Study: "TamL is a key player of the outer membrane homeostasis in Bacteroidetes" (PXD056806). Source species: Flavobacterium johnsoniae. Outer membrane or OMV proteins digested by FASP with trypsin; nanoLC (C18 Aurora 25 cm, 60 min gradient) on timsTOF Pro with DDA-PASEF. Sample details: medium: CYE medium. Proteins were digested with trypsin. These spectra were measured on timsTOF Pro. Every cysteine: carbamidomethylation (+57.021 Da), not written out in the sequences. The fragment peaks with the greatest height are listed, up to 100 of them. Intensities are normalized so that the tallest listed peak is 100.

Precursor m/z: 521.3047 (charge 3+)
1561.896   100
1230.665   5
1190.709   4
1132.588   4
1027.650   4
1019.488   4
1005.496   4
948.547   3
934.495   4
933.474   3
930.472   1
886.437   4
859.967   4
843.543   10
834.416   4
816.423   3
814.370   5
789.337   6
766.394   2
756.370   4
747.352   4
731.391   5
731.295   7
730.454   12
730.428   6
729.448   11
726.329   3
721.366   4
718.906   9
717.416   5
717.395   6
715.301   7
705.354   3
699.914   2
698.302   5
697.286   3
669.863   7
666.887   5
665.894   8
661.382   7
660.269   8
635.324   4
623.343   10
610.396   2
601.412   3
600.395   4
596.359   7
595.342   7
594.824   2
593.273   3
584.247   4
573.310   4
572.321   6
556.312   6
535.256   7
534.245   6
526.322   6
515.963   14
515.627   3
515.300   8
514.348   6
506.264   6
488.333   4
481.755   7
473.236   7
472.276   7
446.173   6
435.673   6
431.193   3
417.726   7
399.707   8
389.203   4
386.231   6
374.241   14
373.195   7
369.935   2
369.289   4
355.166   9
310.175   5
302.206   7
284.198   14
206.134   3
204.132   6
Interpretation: KNEYGKLEILGIGK 0.99
Modifications: none; Elemental formula: C71H120N18O21; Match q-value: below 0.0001; Protein match: Cell division protein FtsA (ftsA, A0A1M5FU04); Taxon: Flavobacterium johnsoniae
Peak assignments: {"y2": 204.132, "y4": 374.241, "y7": 729.448, "y10": 1027.650, "y11": 1190.709, "y13^2": 717.395, "b4": 535.256, "b8^2": 481.755, "b10^2": 594.824, "b11^2": 623.343, "b3-NH3": 355.166, "b7-NH3": 816.423, "b8-NH3^2": 473.236, "prec-H2O^3": 515.300, "prec-NH3^3": 515.627, "prec": 1561.896}